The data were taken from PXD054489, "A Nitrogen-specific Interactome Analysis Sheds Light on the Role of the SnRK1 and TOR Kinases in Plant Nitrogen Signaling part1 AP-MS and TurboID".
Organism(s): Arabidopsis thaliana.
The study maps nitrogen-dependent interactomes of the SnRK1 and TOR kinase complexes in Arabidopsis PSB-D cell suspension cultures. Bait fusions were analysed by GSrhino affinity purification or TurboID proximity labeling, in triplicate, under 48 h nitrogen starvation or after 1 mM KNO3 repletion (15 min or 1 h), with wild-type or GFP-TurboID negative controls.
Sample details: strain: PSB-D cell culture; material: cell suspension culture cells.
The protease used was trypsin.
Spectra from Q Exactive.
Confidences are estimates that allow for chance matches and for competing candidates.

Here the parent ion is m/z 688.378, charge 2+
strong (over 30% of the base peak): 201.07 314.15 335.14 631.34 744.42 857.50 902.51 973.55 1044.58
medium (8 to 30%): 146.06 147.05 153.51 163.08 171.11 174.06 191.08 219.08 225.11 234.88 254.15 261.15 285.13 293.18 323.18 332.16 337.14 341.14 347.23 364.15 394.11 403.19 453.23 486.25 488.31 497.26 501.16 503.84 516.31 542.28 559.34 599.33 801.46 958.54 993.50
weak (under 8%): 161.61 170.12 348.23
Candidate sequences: {"MSIAATLEAIIDK": "very strong, 99%"}
Mods: none | Monoisotopic mass: 1374.7429 Da | Stretches of unproven order: M1-S2, L7-E8, I10-K13
Peak labels: 488.31 [y4], 559.34 [y5], 801.46 [y7], 902.51 [y8], 973.55 [y9], 1044.58 [y10], 219.08 [b2], 332.16 [b3], 403.19 [b4], 314.15 [b3-H2O], 191.08 [a2]